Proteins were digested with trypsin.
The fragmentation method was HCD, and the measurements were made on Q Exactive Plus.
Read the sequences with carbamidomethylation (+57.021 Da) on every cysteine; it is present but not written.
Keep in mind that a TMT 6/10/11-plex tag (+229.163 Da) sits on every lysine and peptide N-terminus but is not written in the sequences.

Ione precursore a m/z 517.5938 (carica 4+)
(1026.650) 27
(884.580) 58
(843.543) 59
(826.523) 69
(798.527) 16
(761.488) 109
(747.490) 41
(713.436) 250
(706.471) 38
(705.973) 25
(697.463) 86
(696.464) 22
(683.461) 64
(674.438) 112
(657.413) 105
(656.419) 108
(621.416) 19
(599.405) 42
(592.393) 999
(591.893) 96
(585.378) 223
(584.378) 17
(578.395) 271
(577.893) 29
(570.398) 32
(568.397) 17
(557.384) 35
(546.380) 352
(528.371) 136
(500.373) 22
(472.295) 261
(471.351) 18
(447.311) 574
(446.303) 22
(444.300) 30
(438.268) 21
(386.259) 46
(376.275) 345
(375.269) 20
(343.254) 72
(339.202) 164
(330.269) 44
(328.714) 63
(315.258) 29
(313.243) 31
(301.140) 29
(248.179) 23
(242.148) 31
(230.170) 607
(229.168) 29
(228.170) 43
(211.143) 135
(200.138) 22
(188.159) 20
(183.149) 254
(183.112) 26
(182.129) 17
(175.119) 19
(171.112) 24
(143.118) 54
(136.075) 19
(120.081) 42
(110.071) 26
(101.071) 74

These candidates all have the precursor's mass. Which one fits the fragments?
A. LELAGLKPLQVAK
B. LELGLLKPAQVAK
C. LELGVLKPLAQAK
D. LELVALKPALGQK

Choose A, LELAGLKPLQVAK.

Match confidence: 99%
Annotation:
- 376.275: y1
- 447.311: y2
- 546.380: y3
- 674.438: y4
- 884.580: y6
- 621.416: y7 2+
- 706.471: y9 2+
- 798.527: y11 2+
- 343.254: b1
- 472.295: b2
- 585.378: b3
- 656.419: b4
- 713.436: b5
- 826.523: b6
- 592.393: b7 2+
- 697.463: b9 2+
- 761.488: b10 2+
- 528.371: y3-H2O
- 657.413: y4-NH3
- 315.258: a1
- 444.300: a2
- 557.384: a3
- 143.118: int GL-CO
- 171.112: int GL
- 183.149: int PL-CO
- 211.143: int PL
- 242.148: int LQ
- 339.202: int PLQ
- 438.268: int PLQV
- 471.351: int LK
- 568.397: int LKP
- 599.405: int AGLK
- 101.071: immonium Q
- 230.170: intact tag